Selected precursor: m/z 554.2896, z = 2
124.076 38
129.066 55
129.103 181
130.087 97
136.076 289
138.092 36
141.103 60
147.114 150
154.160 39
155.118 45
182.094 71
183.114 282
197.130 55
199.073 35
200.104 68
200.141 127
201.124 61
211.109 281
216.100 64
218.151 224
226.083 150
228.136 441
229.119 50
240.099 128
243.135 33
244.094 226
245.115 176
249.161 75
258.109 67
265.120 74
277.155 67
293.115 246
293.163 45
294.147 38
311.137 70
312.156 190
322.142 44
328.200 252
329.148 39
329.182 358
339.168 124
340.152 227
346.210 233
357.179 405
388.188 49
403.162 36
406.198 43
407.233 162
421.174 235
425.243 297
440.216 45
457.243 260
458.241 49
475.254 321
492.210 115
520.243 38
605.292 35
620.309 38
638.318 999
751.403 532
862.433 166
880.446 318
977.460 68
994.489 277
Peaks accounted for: 638.318: y5; 751.403: y6; 228.136: b2; 357.179: b3; 329.182: a3; 475.254: y4; 880.446: y7; 136.076: immonium Y; 211.109: b2-NH3; 994.489: y8; 457.243: y4-H2O; 328.200: y3-H2O; 293.115: internal YE; 421.174: internal YEQ; 346.210: y3; 340.152: b3-NH3; 244.094: internal NQ[Deamidated]; 218.151: y2; 129.103: y1-H2O; 862.433: y7-H2O; 147.114: y1; 240.099: internal EQ-H2O; 200.141: a2; 339.168: b3-H2O; 492.210: internal YEQA; 130.087: y1-NH3; 249.161: internal LY-CO; 265.120: internal YE-CO; 311.137: internal EQA-H2O; 200.104: internal QA; 977.460: y8-NH3; 258.109: internal EQ; 277.155: internal LY; 216.100: internal NQ[Deamidated]-CO; 201.124: y2-NH3; 406.198: internal Q[Deamidated]LY; 329.148: internal EQA; 620.309: y5-H2O; 520.243: internal NQ[Deamidated]LY; 403.162: internal YEQ-H2O; 243.135: internal Q[Deamidated]L
Proposed sequence: INQ[Deamidated]LYEQAK (almost certain, 99%)
Precursor error: +3.5 ppm
Backbone bonds with an ion: 8 of 8
Protein match: Fermitin family homolog 2 (FERMT2, Q96AC1)
Organism: Homo sapiens
Measured neutral mass: 1106.565 Da

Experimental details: Sample: Homo sapiens. Protein cleavage by trypsin. Acquired with HCD fragmentation.